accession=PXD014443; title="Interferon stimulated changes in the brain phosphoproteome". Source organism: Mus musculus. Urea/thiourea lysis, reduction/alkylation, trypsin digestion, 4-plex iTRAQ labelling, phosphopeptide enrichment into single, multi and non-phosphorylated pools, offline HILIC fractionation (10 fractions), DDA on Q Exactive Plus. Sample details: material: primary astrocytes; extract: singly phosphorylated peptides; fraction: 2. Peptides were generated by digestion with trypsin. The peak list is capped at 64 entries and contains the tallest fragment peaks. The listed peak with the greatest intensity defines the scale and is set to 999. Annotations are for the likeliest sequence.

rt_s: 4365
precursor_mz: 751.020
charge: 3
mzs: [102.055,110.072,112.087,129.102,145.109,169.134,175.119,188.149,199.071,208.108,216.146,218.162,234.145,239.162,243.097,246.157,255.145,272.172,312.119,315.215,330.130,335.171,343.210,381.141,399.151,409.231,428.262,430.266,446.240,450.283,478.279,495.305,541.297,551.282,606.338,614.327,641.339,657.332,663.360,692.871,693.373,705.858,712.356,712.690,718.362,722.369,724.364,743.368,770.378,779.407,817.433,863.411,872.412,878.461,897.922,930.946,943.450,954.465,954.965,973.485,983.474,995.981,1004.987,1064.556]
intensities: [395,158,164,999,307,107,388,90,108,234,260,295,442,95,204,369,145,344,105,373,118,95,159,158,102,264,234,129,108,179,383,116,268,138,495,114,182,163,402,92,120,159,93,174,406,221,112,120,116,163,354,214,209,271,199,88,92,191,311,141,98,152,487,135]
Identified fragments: imm E at 102.055; imm H at 110.072; imm R-NH3 at 112.087; tag ion at 145.109; y1 at 175.119; a1 at 218.162; b1 at 246.157; y2-NH3 at 255.145; y2 at 272.172; internal-EEA-H2O at 312.119; internal-EEA at 330.130; y3 at 409.231; b3-H3PO4 at 428.262; y10(2+) at 541.297; b5-H3PO4 at 614.327; y12(2+) at 641.339; y13(2+) at 705.858; p-H3PO4(3+) at 718.362; y6-NH3 at 722.369; b6-H3PO4 at 743.368; y14(2+) at 770.378; y16(2+) at 863.411; b7-H3PO4 at 872.412; y8-NH3 at 878.461; y17-H3PO4(2+) at 897.922; b8-H3PO4 at 943.450; y18-H3PO4(2+) at 954.465; y18-H3PO4(2+) 13C at 954.965; y10-NH3 at 1064.556
Plausible peptides:
1. [iTRAQ4plex]-TLS[Phospho]GEEEAESVGVSSRHPR	99%
Molecular formula: C86[13C]3H148N28[15N]O37P
Calculated mass: 2250.0400 Da
Matched intensity: 46%
Cleavages seen: 9 of 18
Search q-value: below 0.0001
From protein: BLOC-1-related complex subunit 6 (Borcs6, Q9D6W8)
Protein positions: 41-59
Protein's organism: Mus musculus
Neutral mass: 2250.038 Da
Order not shown by the fragments: L2-S3, G4-E5, A8-E9, S10-R16